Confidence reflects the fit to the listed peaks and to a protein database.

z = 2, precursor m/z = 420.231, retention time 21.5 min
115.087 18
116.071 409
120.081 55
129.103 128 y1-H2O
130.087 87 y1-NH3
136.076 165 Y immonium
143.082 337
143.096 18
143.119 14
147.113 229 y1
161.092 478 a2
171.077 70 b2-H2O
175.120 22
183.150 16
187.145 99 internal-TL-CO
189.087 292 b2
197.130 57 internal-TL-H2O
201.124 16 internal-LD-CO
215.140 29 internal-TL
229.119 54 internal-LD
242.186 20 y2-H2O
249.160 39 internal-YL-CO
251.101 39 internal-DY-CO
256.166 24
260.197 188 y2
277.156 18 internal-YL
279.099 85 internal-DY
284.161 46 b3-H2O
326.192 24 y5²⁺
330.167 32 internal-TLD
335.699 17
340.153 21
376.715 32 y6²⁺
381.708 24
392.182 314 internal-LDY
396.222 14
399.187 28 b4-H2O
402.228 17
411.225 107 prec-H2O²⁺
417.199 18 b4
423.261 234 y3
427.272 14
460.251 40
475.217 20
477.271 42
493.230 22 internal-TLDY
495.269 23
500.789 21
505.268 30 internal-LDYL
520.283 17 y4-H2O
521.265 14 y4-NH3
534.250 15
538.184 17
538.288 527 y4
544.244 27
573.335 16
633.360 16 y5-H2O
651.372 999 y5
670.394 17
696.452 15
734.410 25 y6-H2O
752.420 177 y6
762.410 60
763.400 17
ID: STLDYLK
Reliability: 0.99
Other possibilities: nothing close
Mods: none
Elemental formula: C38H62N8O13
Theoretical neutral mass: 838.4436 Da
Intensity explained: 78%
Bond coverage: 6 of 6
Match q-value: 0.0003
Taxon: Methanococcus maripaludis
Order not shown by the fragments: none

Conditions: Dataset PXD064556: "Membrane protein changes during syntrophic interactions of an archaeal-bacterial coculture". Species in the dataset: Nitratidesulfovibrio vulgaris str. Hildenborough and Methanococcus maripaludis S2. Proteins were subjected to digestion with trypsin. How were the spectra acquired? On Orbitrap Exploris 480, using HCD.